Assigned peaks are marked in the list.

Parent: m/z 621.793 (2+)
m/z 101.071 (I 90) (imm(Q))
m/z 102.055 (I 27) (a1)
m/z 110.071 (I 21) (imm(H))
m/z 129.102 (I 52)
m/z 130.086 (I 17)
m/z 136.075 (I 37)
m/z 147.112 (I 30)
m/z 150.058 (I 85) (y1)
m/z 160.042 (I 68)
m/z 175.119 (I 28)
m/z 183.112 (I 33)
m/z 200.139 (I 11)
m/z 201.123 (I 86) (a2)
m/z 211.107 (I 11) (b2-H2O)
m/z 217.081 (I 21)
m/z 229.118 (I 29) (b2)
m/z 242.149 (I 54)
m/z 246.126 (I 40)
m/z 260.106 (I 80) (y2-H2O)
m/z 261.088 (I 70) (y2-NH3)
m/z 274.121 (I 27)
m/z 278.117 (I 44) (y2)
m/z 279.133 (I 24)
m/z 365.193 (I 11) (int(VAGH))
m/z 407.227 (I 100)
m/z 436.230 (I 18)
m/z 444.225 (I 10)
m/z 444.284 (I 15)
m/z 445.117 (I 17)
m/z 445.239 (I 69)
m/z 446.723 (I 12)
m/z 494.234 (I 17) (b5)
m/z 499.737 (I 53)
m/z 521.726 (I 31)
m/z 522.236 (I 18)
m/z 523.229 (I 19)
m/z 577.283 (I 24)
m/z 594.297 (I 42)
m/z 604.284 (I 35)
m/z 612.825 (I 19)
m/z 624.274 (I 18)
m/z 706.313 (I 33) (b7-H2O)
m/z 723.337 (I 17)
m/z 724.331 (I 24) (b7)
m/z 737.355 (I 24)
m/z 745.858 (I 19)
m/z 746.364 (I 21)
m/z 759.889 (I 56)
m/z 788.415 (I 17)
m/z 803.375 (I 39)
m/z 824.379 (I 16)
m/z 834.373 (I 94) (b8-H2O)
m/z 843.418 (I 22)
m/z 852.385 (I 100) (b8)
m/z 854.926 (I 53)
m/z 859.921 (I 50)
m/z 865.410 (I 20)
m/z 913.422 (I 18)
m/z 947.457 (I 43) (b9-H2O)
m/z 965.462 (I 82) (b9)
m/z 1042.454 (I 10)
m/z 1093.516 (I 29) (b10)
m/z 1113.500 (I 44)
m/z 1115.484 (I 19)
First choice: EVAGHTEQLQM
Match confidence: 99%
Mods: none | Theoretical neutral mass: 1241.5710 Da | Bond coverage: 6 of 10 | Source protein: Keratin, type I cytoskeletal 19 (KRT19, P08727) | Position in protein: 281-291 | Organism: Homo sapiens | Neutral mass: 1241.571 Da | Cleavage: one end was not made by the enzyme | Order not shown by the fragments: E1-V2, A3-H5, T6-E7

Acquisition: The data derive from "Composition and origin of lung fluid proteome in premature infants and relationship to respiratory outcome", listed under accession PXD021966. The sample was sourced from Homo sapiens. Experimental condition: material: tracheal aspirate; clinical group: intubated premature infant with lung injury. The peptides result from digestion with trypsin. Instrument: Q Exactive (fragmentation by HCD).